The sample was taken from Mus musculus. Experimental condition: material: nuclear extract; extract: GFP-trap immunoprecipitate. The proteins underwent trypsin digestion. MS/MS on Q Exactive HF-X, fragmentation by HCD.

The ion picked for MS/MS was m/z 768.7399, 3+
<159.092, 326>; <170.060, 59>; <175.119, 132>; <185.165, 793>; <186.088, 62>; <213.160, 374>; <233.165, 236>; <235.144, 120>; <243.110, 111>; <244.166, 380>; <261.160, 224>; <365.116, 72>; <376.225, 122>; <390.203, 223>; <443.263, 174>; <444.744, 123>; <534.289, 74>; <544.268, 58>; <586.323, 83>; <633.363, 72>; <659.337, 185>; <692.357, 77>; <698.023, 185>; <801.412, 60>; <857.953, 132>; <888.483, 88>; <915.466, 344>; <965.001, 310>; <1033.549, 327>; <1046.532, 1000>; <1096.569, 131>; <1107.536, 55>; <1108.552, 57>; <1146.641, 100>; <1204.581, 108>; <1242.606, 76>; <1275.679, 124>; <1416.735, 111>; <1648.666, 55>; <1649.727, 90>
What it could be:
- LVYVDLLREEADTKTDAGAPK | 90%
Mass error: -1.3 ppm; Share of listed intensity explained: 59%; Bonds covered: 9 of 20; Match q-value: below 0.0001; Protein: BCL-6 corepressor (Bcor, Q8CGN4); Neutral mass: 2303.198 Da
Ion assignments:
185.165,a2
213.160,b2
244.166,y2
376.225,b3
443.263,y5
444.744,y9^2+
659.337,y7
698.023,y19^3+
801.412,y15^2+
857.953,y16^2+
888.483,y9
915.466,y17^2+
965.001,y18^2+
1046.532,y19^2+
1416.735,b12